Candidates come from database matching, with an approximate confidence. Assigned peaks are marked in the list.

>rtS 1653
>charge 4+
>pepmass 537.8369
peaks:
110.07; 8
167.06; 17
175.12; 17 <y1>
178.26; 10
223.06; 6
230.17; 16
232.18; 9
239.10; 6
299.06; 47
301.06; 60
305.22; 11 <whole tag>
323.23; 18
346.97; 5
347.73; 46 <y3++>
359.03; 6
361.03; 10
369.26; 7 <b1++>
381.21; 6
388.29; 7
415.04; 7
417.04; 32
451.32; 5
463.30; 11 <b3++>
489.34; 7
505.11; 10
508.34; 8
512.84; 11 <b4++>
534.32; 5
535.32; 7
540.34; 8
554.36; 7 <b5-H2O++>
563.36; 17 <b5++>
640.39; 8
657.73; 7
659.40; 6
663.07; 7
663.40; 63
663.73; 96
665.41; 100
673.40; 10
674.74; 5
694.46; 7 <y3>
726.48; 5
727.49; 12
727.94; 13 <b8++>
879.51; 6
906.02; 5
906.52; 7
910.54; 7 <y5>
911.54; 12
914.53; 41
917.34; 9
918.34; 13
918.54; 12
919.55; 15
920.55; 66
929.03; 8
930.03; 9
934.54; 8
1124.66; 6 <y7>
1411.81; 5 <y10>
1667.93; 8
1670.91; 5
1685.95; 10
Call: (+304.21)-K(+304.21)STVTITDSK(+304.21)R, 0.90
Modified residues: a TMTpro tag on the N-terminus, a TMTpro tag on K1 and a TMTpro tag on K10
Chemical formula: C75[13C]21H169N19[15N]6O28
Theoretical neutral mass: 2147.3096 Da
Backbone bonds with an ion: 7 of 10
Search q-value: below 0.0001
Species: Mus musculus
Residues the ladder does not order: S2-T3, T7-D8, S9-K10

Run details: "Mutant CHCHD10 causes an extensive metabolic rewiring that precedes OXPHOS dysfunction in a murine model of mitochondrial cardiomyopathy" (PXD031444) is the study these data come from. Sample species: Mus musculus. Experimental condition: material: heart. The proteins had been digested by trypsin. The mass spectrometer used was Orbitrap Fusion Lumos, with HCD as the fragmentation method.